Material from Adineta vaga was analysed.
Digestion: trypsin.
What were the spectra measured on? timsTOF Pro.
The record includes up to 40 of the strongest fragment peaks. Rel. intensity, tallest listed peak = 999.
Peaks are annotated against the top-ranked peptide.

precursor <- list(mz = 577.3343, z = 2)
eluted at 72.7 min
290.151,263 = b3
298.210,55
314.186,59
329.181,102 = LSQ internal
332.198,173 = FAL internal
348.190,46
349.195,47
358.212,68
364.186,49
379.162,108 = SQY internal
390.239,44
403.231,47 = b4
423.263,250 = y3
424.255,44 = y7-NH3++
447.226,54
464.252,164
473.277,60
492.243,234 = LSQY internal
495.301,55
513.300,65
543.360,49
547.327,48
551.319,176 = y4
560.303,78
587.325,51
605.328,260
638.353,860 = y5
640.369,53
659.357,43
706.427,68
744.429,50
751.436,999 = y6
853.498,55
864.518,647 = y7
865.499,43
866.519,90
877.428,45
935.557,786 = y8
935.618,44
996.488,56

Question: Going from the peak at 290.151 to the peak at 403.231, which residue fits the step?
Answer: Between the peaks lies a gap of 113.080, matching leucine or isoleucine (L/I), for which the residue mass is 113.084.

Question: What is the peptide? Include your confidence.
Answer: AFALLSQYLK
Chance of being right: 99%

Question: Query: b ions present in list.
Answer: b3 and b4.

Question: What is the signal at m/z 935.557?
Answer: m/z 935.557 is labelled y8, which refers to the last 8 residues (ALLSQYLK), charge 1+.

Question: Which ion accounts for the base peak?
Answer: The peak at m/z 751.436 is y6: the last 6 residues (LSQYLK), charge 1+.

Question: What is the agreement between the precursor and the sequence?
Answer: Referenced to the computed m/z of 577.3344, the error is -0.2 ppm.